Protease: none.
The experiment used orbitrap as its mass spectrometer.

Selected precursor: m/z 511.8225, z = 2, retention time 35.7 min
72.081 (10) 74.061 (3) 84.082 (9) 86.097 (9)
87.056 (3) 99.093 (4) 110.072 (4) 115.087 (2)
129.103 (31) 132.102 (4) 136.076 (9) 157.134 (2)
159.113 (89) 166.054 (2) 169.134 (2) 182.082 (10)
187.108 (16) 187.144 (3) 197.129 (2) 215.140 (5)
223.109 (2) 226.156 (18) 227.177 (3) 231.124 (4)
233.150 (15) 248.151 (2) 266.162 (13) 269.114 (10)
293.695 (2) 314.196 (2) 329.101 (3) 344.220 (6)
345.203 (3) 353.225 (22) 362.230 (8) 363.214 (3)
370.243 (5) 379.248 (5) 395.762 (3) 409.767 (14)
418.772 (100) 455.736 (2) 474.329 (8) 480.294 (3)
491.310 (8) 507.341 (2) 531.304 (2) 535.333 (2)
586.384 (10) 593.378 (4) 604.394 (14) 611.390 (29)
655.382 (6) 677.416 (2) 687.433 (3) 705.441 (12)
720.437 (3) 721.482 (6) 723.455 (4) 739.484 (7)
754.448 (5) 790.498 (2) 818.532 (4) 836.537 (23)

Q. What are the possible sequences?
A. {"SVPKHKLTL": "confident"}

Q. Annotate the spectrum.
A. Imm-V = 72.081; Imm-T = 74.061; Imm-K-NH3 = 84.082; Imm-L/I = 86.097; Imm-H = 110.072; y1 = 132.102; a2 = 159.113; int VP-CO = 169.134; b2 = 187.108; int VP = 197.129; y2-H2O = 215.140; int PK = 226.156; y2 = 233.150; int KH = 266.162; int PKH = 363.214; y6^2 = 370.243; int HKL = 379.248; y7-H2O^2 = 409.767; y7^2 = 418.772; y4 = 474.329; int HKLT = 480.294; int PKHK = 491.310; int KHKL = 507.341; b5-H2O = 531.304; y5-H2O = 593.378; int PKHKL = 604.394; y5 = 611.390; b6 = 677.416; int PKHKLT = 705.441; y6 = 739.484; b7 = 790.498; y7-H2O = 818.532; y7 = 836.537

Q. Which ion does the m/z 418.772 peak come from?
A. That's y7^2 at m/z 418.772, in other words the last 7 residues (PKHKLTL), charge 2+.

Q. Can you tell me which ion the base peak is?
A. m/z 418.772: y7^2, the last 7 residues (PKHKLTL), charge 2+.

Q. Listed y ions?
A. y1, y2, y4, y5, y6 and y7.